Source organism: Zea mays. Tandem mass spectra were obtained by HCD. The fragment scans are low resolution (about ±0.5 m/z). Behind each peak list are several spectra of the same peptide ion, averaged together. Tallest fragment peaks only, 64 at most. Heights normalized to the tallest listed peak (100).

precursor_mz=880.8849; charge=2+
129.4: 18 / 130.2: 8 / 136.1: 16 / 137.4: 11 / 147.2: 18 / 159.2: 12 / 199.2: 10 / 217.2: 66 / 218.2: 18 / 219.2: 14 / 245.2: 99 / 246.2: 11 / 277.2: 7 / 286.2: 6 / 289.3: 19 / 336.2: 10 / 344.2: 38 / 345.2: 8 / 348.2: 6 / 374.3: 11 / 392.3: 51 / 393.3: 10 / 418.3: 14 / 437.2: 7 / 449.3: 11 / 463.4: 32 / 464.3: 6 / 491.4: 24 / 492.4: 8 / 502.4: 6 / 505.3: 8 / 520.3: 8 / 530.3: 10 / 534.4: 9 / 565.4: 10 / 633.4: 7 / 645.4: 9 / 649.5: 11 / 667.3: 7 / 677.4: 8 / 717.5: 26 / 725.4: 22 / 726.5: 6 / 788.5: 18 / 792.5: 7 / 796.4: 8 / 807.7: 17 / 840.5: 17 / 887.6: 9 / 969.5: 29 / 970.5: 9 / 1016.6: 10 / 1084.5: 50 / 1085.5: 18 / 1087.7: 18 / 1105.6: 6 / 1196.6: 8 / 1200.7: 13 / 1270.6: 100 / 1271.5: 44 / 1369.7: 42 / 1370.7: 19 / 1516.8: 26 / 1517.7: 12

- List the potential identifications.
  FPFVWDEDC(+57.02)FEAAK
Reliability: 0.99
Other possibilities: n/a

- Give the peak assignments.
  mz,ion
147.2,y1
218.2,y2
289.3,y3
418.3,y4
565.4,y5
725.4,y6
840.5,y7
969.5,y8
1084.5,y9
1270.6,y10
1369.7,y11
1516.8,y12
807.7,y13^2
245.2,b2
392.3,b3
491.4,b4
677.4,b5
792.5,b6
1196.6,b9
374.3,b3-H2O
217.2,a2
463.4,a4
649.5,a5
159.2,imm(W)
393.3,b3 M+1
492.4,b4 M+1
726.5,y6 M+1
970.5,y8 M+1
1085.5,y9 M+1
1271.5,y10 M+1
1370.7,y11 M+1
1517.7,y12 M+1

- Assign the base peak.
  m/z 1270.6 is assigned as y10, that is, the last 10 residues (WDEDCFEAAK), charge 1+.

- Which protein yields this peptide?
  Auxin-binding protein 1 (ABP1, P13689), residues 185 to 198.

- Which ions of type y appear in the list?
  y1, y2, y3, y4, y5, y6, y7, y8, y9, y10, y11, y12 and y13.